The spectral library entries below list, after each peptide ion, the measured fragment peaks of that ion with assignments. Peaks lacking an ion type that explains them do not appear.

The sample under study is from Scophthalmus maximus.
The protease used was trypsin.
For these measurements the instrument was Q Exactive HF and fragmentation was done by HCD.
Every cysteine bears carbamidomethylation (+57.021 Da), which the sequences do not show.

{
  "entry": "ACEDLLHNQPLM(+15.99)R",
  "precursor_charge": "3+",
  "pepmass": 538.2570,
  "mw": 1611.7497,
  "mzs": [110.071,133.043,157.108,175.119,204.079,232.075,358.160,405.108,424.232,456.231,468.291,504.254,512.773,514.580,532.292,569.315,594.829,596.353,626.825,659.347,691.348,710.392,739.369,771.368,774.396,847.458,911.453],
  "intensities": [467,211,143,197,430,745,190,171,266,550,326,158,200,366,509,192,219,158,565,653,999,371,143,201,364,275,315],
  "ion": ["Imm-H","Imm-C(cam)","y_1-H2O","y_1","a_2","b_2","int EDL","int CED","y_7-CH4SO(2+)","y_7(2+)","y_4-CH4SO","y_8-NH3(2+)","y_8(2+)","y_12(3+)","y_4","y_9(2+)","y_10-CH4SO(2+)","y_5-CH4SO","y_10(2+)","y_11-CH4SO(2+)","y_11(2+)","y_6-CH4SO","y_12-CH4SO(2+)","y_12(2+)","y_6","y_7-CH4SO","y_7"]
}
ID confidence: 99%

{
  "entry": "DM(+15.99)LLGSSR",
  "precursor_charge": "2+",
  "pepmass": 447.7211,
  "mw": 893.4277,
  "mzs": [175.119,199.072,245.058,262.150,263.070,312.156,348.159,349.185,358.143,374.210,376.153,388.195,406.204,415.723,501.275,502.263,519.289,615.344,632.372],
  "intensities": [112,206,22,46,942,56,29,68,29,21,338,28,893,194,23,26,941,33,999],
  "ion": ["y_1","b_2-CH4SO","b_2-H2O","y_2","b_2","b_3-CH4SO","a_3","y_3","b_3-H2O","int M(+15.99)LL","b_3","y_4-H2O","y_4","precursor-CH4SO(2+)","y_5-H2O","y_5-NH3","y_5","y_6-NH3","y_6"]
}
ID confidence: 99%

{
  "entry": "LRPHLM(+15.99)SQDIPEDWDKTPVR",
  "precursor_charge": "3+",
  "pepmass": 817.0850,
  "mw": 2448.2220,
  "mzs": [110.071,175.119,227.102,253.166,270.193,340.186,342.128,371.240,382.713,451.249,472.287,481.255,490.260,504.306,508.760,539.254,547.774,573.288,600.385,604.315,612.805,617.387,621.809,643.234,678.352,715.409,717.369,764.425,774.876,811.082,901.488,925.432,1016.512,1030.543,1090.528,1094.540,1143.624,1145.568,1207.627,1242.611,1355.692,1548.742],
  "intensities": [39,123,43,135,155,36,69,119,45,84,90,34,60,50,95,30,999,30,156,247,35,69,819,47,186,112,31,45,31,68,153,34,114,99,71,333,98,127,353,885,46,37],
  "ion": ["Imm-H","y_1","int PE","b_2-NH3","b_2","int IPE","int PED","y_3","b_6(2+)","y_7(2+)","y_4","b_8-H2O(2+)","b_8(2+)","b_4","y_8(2+)","b_9-NH3(2+)","b_9(2+)","y_9(2+)","y_5","b_10(2+)","y_10-H2O(2+)","b_5","y_10(2+)","int PEDWD","y_11(2+)","y_6","b_12(2+)","b_6","b_13(2+)","precursor-H2O(3+)","y_7","b_15(2+)","y_8","b_9-CH4SO","y_18(2+)","b_9","b_10-CH4SO","y_9","b_10","y_10","y_11","b_13"]
}
ID confidence: 99%